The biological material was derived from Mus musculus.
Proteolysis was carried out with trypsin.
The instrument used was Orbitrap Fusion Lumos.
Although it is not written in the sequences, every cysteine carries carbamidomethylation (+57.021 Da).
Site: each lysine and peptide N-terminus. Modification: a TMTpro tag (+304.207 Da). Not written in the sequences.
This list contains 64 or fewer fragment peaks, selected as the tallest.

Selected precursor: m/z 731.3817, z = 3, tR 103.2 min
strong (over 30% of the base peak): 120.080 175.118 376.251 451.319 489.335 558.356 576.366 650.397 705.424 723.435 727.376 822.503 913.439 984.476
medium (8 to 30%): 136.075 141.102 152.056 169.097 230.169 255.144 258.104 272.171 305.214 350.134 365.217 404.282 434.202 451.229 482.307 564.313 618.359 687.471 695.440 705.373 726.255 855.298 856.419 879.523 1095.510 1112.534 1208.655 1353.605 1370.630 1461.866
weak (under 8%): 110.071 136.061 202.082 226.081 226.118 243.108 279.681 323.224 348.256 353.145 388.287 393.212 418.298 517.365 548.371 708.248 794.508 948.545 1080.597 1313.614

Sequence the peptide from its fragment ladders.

The precursor sits at m/z 731.3817 with charge 3+, so the neutral mass is 2191.123 Da.

y series from the C-terminal end, starting value H2O + H+ (19.018):
y1 175.118: +156.100 = R
y3 451.229: +276.111 = possibly E + F (order not shown)
y4 564.313: +113.084 = L/I
y5 727.376: +163.063 = Y
y6 856.419: +129.043 = E
y7 913.439: +57.020 = G
y8 984.476: +71.037 = A
y9 1112.534: +128.058 = Q
y11 1313.614: +201.080 = possibly N + S (order not shown)
y12 1370.630: +57.016 = G
Gap from the last y ion to MH+: 821.50 = a gap of unknown composition

b series read N-terminus first; origin at a proton (1.007):
b1 376.251: +375.244 = A with the terminal +304.21
b2 489.335: +113.084 = L/I
b3 576.366: +87.031 = S
b4 723.435: +147.069 = F
b5 822.503: +99.068 = V
b6 879.523: +57.020 = G
b8 1080.597: +201.074 = possibly N + S (order not shown)
b9 1208.655: +128.058 = Q

Sequence with mass gaps: ALSFVG<201.074>QAGEYL<276.111>R. L stands for leucine or isoleucine, which have the same mass.

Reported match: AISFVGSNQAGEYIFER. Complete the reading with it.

201.074 = SN (calculated 201.075)
276.111 = FE (calculated 276.111)
Total: 2191.123 Da calculated, 2191.123 Da from the precursor.

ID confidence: 99%
Matched peaks: 120.080: immonium F | 136.075: immonium Y | 175.118: y1+ | 202.082: int SN | 226.118: y3++ | 243.108: int NQ | 305.214: whole tag | 348.256: a1+ | 350.134: int GEY | 376.251: b1+ | 434.202: y3-NH3+ | 451.229: y3+ | 489.335: b2+ | 548.371: a3+ | 558.356: b3-H2O+ | 564.313: y4+ | 576.366: b3+ | 695.440: a4+ | 705.424: b4-H2O+ | 723.435: b4+ | 727.376: y5+ | 794.508: a5+ | 822.503: b5+ | 856.419: y6+ | 879.523: b6+ | 913.439: y7+ | 948.545: b7-H2O+ | 984.476: y8+ | 1080.597: b8+ | 1095.510: y9-NH3+ | 1112.534: y9+ | 1208.655: b9+ | 1313.614: y11+ | 1353.605: y12-NH3+ | 1370.630: y12+